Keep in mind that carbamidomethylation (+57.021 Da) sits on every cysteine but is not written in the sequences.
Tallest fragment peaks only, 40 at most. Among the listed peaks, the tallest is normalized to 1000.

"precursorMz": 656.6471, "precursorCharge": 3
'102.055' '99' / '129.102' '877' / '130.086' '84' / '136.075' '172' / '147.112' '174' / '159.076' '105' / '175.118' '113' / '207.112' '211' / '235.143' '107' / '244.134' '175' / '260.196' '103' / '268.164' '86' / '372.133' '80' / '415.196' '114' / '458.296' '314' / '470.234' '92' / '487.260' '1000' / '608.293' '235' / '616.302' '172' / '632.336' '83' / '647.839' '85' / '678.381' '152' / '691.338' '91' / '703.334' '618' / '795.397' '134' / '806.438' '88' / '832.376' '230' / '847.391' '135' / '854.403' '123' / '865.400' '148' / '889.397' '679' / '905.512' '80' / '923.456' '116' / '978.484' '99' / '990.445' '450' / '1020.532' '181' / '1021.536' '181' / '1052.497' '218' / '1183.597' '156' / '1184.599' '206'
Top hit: SFKVDNSSLTGESEPQSR, confident, 99%
PTMs: none
Elemental formula: C81H130N24O33
Calculated monoisotopic mass: 1966.9232 Da
Matched intensity: 52%
Source protein: Sodium/potassium-transporting ATPase subunit alpha (LOC116297980, A0A6P8IAD9)
Position in protein: 251-268
Observed mass: 1966.919 Da
Order taken from the database: S1-N6, P15-S17
Peaks accounted for: 102.055 imm(E) | 159.076 int TG | 175.118 y1+ | 207.112 a2+ | 244.134 y4++ | 470.234 y4-NH3+ | 487.260 y4+ | 616.302 y5+ | 691.338 b6+ | 703.334 y6+ | 832.376 y7+ | 847.391 b8-H2O+ | 865.400 b8+ | 889.397 y8+ | 978.484 b9+ | 990.445 y9+
Likely also present: KYDVQGYPTLK, charge 2, m/z 656.35; its peaks: 147.112 y1+ | 260.196 y2+ | 458.296 y4+ | 678.381 y6+ | 806.438 y7+ | 854.403 b7+ | 1020.532 y9+ | 1052.497 b9+ | 1183.597 y10+

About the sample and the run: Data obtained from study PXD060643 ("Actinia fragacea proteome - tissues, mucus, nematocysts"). The sample comes from Actinia fragacea. Experimental condition: material: nematocysts; extract: SDT buffer protein extract, trypsin digest. Peptides were produced with trypsin as the protease. Mass spectrometer used: Q Exactive HF.